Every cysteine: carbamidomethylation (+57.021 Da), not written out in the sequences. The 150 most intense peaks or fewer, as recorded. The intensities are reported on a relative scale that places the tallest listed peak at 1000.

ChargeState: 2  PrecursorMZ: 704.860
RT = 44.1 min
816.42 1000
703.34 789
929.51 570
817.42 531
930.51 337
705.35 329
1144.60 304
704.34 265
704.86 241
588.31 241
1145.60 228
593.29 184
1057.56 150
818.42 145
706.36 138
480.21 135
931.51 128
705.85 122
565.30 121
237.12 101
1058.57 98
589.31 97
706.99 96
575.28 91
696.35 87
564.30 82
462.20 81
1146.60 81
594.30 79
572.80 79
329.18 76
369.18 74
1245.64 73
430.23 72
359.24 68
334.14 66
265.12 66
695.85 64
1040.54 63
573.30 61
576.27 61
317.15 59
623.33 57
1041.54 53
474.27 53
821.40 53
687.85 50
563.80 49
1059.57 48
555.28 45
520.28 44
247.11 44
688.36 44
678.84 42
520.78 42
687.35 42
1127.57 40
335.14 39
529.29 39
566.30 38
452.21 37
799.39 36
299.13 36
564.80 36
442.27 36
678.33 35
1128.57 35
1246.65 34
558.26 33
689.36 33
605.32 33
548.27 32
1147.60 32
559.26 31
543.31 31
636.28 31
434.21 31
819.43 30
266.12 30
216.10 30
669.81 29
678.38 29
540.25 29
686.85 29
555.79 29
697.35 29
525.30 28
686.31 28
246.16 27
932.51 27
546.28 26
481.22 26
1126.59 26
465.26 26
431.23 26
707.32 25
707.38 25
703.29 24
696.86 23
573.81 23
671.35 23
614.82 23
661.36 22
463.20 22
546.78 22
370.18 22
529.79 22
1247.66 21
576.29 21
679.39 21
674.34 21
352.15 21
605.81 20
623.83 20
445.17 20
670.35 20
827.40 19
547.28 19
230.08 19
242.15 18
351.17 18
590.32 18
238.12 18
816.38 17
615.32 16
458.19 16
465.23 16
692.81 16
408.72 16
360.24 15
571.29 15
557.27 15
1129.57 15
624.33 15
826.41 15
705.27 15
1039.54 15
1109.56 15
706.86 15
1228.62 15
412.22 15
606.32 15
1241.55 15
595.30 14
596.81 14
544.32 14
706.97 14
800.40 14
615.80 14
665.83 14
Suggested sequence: YTSQLLDNDIAR [99%]
Formula: C60H97N17O22
Calculated monoisotopic mass: 1407.6994 Da
Matched intensity: 74%
Cleavages seen: 9 of 11
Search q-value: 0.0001
Measured neutral mass: 1407.705 Da
Order not fixed by the main ion series: L6-D7, A11-R12
Peak labels: {"216.10": "internal-SQ", "230.08": "internal-DN", "237.12": "a2", "238.12": "a2 M+1", "242.15": "internal-QL", "246.16": "y2", "247.11": "b2-H2O", "265.12": "b2", "299.13": "internal-TSQ-H2O", "317.15": "internal-TSQ", "329.18": "internal-SQL", "334.14": "b3-H2O", "352.15": "b3", "359.24": "y3", "360.24": "y3 M+1", "408.72": "y7++", "430.23": "internal-TSQL", "431.23": "internal-TSQL M+1", "442.27": "internal-SQLL", "452.21": "a4", "458.19": "internal-LDND", "462.20": "b4-H2O", "463.20": "b4-H2O M+1", "465.26": "y8++", "474.27": "y4", "480.21": "b4", "481.22": "b4 M+1", "520.28": "y9-H2O++", "520.78": "y9-H2O++ M+1", "529.29": "y9++", "563.80": "y10-H2O++", "564.30": "y10-NH3++", "564.80": "y10-NH3++ M+1", "565.30": "a5", "566.30": "a5 M+1", "571.29": "y5-NH3", "572.80": "y10++", "573.30": "y10++ M+1", "573.81": "y10++ M+2", "575.28": "b5-H2O", "576.27": "b5-NH3", "576.29": "b5-H2O M+1", "588.31": "y5", "589.31": "y5 M+1", "590.32": "y5 M+2", "593.29": "b5", "594.30": "b5 M+1", "595.30": "b5 M+2", "614.82": "y11-NH3++", "615.32": "y11-NH3++ M+1", "623.33": "y11++", "623.83": "y11++ M+1", "624.33": "y11++ M+2", "686.31": "y6-NH3", "688.36": "b6-H2O", "695.85": "p-H2O++", "696.35": "p-NH3++", "696.86": "p-NH3++ M+1", "704.86": "p++", "705.35": "p++ M+1", "705.85": "p++ M+2", "799.39": "y7-NH3", "800.40": "y7-NH3 M+1", "816.42": "y7", "817.42": "y7 M+1", "818.42": "y7 M+2", "819.43": "y7 M+3", "821.40": "b7", "929.51": "y8", "930.51": "y8 M+1", "931.51": "y8 M+2", "932.51": "y8 M+3", "1039.54": "y9-H2O", "1040.54": "y9-NH3", "1041.54": "y9-NH3 M+1", "1057.56": "y9", "1058.57": "y9 M+1", "1059.57": "y9 M+2", "1126.59": "y10-H2O", "1127.57": "y10-NH3", "1128.57": "y10-NH3 M+1", "1144.60": "y10", "1145.60": "y10 M+1", "1146.60": "y10 M+2", "1147.60": "y10 M+3", "1228.62": "y11-NH3", "1245.64": "y11", "1246.65": "y11 M+1", "1247.66": "y11 M+2"}

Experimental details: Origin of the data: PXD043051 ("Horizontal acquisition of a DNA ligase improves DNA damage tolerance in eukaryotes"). Species of origin: Adineta vaga. The sample: material: whole animal soluble protein extract. Cleavage enzyme: trypsin. The experiment used timsTOF Pro as its mass spectrometer.